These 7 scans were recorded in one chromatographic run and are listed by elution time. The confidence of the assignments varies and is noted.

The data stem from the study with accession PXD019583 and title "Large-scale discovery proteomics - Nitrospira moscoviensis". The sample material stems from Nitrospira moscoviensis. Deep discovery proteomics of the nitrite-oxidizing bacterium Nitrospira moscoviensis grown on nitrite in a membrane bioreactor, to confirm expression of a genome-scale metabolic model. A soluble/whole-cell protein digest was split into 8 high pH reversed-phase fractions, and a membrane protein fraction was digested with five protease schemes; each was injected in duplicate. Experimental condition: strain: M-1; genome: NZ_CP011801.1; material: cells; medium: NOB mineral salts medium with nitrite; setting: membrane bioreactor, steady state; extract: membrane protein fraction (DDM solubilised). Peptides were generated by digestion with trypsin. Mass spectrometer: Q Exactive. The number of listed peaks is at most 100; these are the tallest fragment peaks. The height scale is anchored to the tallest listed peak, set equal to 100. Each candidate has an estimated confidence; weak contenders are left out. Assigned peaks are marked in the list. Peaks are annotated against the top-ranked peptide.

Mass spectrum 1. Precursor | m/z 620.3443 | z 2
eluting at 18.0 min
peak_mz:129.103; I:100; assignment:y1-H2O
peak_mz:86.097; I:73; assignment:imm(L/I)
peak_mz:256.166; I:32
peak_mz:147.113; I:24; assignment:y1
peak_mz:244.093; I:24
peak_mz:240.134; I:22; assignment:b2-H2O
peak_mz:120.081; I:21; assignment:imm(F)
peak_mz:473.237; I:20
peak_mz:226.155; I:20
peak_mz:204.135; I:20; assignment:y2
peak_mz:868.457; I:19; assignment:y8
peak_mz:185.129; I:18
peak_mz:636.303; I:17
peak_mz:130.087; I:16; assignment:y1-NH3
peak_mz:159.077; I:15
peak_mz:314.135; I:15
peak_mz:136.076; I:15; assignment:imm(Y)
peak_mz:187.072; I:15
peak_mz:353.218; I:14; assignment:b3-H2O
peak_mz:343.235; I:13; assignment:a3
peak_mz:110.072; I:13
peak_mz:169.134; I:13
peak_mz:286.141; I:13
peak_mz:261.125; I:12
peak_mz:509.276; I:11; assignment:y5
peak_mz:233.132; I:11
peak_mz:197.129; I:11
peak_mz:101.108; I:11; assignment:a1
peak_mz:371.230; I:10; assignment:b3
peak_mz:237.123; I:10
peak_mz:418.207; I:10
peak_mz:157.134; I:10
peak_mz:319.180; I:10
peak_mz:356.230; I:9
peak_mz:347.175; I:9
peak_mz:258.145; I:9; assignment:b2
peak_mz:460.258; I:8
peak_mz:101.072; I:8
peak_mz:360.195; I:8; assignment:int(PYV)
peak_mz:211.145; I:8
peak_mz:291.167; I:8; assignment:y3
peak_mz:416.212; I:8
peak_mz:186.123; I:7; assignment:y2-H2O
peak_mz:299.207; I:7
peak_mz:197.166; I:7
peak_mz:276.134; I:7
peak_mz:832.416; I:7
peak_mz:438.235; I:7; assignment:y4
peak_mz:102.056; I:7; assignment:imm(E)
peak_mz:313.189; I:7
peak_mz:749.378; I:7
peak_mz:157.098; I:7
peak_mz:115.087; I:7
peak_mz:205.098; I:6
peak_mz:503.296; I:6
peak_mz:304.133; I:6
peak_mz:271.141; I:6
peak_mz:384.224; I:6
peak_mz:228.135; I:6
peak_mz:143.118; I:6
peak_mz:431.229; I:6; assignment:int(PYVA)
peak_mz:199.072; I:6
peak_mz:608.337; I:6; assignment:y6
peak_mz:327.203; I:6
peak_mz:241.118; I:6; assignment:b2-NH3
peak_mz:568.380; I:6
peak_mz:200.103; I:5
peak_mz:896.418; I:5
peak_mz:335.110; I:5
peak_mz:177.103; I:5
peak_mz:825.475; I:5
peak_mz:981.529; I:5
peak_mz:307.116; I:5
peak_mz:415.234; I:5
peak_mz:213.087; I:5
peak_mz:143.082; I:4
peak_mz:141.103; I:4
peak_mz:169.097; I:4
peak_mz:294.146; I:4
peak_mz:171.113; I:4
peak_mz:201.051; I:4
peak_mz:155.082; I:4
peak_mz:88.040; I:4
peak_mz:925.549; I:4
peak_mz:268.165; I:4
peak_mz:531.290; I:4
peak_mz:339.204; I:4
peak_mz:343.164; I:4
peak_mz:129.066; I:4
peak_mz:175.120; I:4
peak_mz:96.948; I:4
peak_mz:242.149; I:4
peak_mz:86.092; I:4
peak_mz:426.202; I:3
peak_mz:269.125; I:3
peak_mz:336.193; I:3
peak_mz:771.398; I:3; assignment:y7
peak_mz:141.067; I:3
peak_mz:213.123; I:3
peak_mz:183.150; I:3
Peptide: KEIPYVAFSGK isolated at M+1
Chance of being right: 0.99
Protein match: Putative Quinol-cytochrome c reductase, FeS subunit, modulated with PRC-barrel (Modular protein) (NITMOv2_0734, A0A0K2G8A8); Organism: Nitrospira moscoviensis

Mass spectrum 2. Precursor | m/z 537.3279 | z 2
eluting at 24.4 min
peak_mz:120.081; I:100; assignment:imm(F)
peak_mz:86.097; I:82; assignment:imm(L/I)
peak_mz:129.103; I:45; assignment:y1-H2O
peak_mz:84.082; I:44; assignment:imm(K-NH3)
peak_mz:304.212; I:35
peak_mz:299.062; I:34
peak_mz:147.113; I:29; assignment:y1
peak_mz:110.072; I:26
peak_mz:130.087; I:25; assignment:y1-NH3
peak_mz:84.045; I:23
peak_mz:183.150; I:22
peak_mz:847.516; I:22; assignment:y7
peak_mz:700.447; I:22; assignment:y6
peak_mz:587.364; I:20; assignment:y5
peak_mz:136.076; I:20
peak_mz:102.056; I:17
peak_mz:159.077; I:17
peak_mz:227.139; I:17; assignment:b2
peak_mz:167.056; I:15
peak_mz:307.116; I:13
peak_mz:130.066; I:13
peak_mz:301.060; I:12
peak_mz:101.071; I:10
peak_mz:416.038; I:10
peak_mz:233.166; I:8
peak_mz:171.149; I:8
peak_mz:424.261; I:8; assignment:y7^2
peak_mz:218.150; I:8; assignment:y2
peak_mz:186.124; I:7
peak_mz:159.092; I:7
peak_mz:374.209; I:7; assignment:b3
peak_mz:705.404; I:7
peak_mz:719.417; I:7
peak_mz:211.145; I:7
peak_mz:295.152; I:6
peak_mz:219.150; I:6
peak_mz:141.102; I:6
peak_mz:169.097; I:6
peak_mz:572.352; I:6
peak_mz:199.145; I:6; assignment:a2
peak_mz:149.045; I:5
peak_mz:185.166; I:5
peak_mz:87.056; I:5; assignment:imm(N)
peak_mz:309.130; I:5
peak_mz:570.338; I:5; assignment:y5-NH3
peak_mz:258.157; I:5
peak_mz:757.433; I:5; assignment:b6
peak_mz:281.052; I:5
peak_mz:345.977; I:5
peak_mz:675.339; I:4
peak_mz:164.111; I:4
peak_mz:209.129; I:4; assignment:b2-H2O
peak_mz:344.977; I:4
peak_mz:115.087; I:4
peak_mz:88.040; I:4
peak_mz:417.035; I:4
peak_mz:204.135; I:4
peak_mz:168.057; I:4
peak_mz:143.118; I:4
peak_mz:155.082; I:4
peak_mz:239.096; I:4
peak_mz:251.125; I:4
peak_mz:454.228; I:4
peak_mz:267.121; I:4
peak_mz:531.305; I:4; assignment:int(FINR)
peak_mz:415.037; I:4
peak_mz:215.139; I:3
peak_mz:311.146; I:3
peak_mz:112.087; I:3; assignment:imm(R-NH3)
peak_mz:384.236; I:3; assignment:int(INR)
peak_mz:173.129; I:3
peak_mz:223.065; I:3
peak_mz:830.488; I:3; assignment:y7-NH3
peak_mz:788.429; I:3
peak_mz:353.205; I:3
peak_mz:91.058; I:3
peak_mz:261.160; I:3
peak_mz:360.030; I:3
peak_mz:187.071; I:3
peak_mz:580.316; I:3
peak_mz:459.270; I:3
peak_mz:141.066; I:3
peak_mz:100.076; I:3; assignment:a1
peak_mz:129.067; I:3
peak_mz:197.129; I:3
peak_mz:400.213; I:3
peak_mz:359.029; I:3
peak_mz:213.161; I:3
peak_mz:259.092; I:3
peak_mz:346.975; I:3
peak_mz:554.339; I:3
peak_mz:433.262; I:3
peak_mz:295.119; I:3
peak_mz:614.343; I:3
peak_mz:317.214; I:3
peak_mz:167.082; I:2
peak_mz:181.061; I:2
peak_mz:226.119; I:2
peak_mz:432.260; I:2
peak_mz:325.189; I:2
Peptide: (fo)-VVFINRVAK
Chance of being right: 0.85
Other candidates: other, 0.15
Precursor error: +1.8 ppm; Protein match: Small ribosomal subunit protein uS5 (rpsE, A0A0K2G9K2); Organism: Nitrospira moscoviensis

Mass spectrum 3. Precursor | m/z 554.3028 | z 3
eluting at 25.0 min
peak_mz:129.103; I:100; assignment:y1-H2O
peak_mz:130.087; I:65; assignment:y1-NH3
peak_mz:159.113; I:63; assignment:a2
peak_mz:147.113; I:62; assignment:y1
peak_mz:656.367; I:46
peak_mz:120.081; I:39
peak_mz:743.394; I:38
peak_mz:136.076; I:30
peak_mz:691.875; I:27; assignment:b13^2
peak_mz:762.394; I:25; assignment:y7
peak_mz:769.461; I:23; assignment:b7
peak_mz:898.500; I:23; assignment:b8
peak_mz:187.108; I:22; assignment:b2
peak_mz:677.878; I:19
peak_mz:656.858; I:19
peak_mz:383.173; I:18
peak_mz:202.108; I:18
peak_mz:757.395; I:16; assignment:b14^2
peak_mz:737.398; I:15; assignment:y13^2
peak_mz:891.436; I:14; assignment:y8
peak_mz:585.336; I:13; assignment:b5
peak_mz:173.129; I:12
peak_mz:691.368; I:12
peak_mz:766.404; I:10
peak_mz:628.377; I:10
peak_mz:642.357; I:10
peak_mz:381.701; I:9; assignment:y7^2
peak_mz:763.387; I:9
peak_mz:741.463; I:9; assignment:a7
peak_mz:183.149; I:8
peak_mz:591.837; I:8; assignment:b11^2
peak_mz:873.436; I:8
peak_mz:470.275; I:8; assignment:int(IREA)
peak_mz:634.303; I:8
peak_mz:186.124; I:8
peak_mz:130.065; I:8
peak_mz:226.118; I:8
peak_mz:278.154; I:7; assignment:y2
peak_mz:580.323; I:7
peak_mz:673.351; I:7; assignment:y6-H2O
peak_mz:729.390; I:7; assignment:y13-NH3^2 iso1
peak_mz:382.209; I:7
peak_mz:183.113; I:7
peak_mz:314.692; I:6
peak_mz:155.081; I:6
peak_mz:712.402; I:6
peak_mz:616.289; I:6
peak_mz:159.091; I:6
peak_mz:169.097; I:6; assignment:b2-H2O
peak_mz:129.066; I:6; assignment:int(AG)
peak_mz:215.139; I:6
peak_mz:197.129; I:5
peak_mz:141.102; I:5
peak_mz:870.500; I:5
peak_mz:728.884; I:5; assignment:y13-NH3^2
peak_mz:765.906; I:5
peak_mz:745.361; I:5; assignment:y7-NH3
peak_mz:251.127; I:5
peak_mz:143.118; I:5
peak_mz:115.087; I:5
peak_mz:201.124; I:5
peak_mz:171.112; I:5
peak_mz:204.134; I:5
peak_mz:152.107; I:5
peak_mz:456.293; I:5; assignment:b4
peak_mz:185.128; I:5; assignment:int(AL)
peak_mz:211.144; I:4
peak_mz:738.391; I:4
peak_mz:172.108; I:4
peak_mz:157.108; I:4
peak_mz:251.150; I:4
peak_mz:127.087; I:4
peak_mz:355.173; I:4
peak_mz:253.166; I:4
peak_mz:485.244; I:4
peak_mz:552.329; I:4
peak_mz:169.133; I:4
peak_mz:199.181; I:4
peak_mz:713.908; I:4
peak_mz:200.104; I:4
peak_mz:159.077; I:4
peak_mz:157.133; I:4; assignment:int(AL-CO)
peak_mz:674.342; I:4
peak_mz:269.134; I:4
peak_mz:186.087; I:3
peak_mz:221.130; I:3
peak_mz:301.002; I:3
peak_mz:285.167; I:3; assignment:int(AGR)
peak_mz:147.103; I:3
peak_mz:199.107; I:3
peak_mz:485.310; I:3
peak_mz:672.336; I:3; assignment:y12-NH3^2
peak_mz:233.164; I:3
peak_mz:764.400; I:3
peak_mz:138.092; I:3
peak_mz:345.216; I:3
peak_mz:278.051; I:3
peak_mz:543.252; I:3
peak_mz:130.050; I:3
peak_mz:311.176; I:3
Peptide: SVIREALEAGREAMK isolated at M+1
Chance of being right: 0.99
Protein match: YtxH domain-containing protein (NITMOv2_3430, A0A0K2GGS7); Organism: Nitrospira moscoviensis

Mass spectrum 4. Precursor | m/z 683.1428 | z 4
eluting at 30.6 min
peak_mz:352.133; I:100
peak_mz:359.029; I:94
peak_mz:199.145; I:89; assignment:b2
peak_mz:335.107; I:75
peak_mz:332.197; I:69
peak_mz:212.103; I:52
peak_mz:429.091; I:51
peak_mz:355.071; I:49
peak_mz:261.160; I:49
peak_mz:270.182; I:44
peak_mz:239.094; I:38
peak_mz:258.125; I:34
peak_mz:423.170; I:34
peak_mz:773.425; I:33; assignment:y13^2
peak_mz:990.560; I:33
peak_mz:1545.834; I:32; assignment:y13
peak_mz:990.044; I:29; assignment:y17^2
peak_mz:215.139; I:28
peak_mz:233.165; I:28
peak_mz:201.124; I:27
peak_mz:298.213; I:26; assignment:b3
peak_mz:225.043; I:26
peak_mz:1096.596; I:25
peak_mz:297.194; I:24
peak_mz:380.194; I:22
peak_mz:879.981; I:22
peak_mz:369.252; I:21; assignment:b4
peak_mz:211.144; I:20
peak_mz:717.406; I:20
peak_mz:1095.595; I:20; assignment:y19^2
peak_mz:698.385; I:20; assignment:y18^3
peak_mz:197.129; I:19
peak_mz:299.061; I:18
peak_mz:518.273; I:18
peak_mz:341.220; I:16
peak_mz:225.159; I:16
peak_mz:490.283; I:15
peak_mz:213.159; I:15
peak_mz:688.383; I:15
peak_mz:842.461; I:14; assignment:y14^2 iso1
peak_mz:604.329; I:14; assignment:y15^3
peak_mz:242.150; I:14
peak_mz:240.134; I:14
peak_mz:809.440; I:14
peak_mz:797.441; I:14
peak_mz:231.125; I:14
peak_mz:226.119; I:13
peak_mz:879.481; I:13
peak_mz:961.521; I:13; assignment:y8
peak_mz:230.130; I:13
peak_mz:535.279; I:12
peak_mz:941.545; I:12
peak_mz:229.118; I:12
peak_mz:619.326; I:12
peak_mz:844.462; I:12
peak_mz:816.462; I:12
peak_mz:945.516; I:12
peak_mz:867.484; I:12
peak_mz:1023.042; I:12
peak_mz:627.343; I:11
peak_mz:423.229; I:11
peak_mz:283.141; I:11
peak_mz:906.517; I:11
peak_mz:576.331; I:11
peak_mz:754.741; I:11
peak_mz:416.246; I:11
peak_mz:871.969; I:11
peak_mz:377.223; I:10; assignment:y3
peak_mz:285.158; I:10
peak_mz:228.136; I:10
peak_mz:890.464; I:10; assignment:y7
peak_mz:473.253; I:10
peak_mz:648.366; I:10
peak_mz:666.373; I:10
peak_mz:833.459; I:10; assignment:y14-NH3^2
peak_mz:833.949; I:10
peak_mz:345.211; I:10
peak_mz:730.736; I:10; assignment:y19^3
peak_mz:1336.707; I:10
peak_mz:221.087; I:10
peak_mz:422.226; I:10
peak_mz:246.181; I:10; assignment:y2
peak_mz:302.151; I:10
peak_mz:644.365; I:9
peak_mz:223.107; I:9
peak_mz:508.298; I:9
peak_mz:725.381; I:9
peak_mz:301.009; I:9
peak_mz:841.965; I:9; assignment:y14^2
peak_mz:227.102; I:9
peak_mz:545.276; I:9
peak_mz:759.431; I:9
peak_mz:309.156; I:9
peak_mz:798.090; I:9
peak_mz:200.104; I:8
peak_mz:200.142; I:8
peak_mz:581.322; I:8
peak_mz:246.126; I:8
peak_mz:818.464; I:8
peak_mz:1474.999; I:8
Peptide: VVVAVAPNPAKHPLFNLAERLDMVK isolated at M+1
Chance of being right: 0.99
Protein match: Phosphopantetheine adenylyltransferase (coaD, A0A0K2GC93); Organism: Nitrospira moscoviensis

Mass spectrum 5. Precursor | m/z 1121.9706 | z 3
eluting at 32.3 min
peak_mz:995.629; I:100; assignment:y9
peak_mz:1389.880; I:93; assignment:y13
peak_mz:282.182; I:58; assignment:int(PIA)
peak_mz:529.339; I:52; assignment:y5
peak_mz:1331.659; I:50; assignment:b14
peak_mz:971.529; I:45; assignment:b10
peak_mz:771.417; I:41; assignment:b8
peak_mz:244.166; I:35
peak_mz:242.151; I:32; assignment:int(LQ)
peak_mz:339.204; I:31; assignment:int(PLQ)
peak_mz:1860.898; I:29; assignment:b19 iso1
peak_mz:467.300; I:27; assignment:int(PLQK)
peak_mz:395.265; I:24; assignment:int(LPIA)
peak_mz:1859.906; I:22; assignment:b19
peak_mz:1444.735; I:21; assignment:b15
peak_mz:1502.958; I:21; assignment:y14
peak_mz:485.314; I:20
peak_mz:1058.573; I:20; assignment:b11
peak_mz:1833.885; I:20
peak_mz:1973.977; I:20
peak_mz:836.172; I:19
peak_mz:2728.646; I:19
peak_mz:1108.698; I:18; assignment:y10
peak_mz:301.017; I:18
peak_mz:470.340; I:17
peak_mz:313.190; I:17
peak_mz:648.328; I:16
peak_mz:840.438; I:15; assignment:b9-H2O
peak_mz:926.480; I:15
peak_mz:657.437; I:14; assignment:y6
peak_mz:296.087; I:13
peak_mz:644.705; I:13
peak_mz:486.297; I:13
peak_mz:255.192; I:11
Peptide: TAGRNASISISSADINTAELPIALPLQKPVSVK isolated at M+2
Chance of being right: 0.80
Other candidates: TAGRNASISISSADIN(deam)TAELPIALPLQKPVSVK isolated at M+1, 0.10
Protein match: AsmA domain-containing protein (NITMOv2_0201, A0A0K2G6P0); Organism: Nitrospira moscoviensis

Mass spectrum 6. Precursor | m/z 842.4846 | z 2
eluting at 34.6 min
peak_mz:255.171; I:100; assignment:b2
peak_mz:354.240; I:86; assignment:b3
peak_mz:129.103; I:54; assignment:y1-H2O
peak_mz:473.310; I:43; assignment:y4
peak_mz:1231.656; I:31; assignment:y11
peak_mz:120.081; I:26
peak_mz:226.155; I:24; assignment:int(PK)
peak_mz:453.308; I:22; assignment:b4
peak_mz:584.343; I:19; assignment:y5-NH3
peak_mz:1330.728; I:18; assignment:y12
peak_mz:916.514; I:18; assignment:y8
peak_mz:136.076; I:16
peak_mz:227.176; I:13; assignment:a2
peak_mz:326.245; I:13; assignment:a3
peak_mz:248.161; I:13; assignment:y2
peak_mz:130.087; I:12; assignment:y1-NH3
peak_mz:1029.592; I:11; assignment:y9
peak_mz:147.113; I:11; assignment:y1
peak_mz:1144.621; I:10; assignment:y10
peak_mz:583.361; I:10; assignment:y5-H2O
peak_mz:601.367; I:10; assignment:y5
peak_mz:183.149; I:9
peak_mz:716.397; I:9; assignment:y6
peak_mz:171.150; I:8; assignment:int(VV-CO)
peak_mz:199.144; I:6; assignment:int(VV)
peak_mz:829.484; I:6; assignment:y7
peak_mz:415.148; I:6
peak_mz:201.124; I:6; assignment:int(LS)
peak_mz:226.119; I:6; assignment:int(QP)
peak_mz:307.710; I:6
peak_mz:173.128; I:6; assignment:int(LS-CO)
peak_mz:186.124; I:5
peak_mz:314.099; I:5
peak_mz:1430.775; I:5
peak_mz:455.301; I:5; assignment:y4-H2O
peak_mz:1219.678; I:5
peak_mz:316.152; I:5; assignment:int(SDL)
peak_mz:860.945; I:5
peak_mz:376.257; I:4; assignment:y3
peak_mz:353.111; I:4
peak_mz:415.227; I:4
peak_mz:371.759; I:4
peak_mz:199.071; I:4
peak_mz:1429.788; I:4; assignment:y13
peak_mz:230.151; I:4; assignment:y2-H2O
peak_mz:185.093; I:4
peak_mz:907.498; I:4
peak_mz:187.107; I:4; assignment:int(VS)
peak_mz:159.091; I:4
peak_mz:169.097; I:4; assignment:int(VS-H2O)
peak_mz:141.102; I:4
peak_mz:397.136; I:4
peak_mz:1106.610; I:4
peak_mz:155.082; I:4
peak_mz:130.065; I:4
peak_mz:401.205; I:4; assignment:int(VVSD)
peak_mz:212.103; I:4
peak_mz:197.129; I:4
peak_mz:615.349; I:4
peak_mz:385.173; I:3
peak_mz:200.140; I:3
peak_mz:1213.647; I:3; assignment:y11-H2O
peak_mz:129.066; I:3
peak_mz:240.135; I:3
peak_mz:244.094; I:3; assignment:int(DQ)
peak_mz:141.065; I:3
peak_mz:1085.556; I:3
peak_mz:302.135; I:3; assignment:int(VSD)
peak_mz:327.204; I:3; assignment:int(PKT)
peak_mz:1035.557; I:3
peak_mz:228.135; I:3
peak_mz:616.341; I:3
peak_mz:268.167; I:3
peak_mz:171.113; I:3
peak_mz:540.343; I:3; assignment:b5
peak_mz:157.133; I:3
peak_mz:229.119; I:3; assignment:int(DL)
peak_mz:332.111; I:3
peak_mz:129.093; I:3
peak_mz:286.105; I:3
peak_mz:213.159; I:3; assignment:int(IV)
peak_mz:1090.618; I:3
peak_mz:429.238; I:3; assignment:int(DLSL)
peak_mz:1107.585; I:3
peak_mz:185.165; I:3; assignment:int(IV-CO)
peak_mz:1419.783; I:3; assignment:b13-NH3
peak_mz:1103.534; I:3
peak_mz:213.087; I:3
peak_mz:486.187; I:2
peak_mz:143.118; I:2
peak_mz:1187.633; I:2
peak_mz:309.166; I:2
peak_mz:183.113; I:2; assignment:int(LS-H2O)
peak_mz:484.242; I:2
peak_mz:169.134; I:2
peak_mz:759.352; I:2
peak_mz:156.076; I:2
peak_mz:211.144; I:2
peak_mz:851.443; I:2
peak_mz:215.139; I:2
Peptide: (fo)-LIVVSDLSLDQPKTK
Chance of being right: 0.90
Precursor error: +5.5 ppm; Protein match: Large ribosomal subunit protein uL4 (rplD, A0A0K2G9L7); Organism: Nitrospira moscoviensis

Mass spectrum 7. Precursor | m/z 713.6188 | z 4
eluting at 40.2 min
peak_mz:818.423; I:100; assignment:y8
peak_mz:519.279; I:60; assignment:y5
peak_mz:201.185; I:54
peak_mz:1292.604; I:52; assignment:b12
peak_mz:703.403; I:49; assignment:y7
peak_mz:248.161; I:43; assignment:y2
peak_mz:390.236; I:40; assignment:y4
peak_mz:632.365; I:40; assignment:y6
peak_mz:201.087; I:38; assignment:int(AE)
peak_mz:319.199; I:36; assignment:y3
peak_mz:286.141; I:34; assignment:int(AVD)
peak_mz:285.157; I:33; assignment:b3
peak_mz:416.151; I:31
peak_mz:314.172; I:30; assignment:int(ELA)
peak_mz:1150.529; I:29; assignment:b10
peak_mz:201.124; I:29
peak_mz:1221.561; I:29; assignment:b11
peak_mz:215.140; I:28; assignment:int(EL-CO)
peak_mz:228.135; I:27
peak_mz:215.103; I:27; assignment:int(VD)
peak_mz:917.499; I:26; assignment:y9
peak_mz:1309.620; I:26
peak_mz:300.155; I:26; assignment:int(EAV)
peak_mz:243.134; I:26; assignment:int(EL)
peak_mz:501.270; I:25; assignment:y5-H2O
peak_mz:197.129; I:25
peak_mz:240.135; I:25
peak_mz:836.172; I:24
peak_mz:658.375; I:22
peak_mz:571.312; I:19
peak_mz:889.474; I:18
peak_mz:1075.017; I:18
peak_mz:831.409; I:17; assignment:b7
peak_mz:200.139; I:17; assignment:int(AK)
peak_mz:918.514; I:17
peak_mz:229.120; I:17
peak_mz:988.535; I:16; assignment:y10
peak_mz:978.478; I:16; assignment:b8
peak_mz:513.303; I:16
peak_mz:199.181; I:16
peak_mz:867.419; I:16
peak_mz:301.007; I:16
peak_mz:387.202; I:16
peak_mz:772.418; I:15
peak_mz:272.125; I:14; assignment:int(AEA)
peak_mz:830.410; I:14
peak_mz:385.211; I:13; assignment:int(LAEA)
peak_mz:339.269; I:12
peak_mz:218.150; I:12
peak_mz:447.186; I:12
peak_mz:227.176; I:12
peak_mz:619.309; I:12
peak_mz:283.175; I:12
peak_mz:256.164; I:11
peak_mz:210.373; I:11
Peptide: ANVFERNFGDAAKELAEAVDALEAATK isolated at M+1
Chance of being right: 0.99
Protein match: Uncharacterized protein (NITMOv2_1180, A0A0K2G9G2); Organism: Nitrospira moscoviensis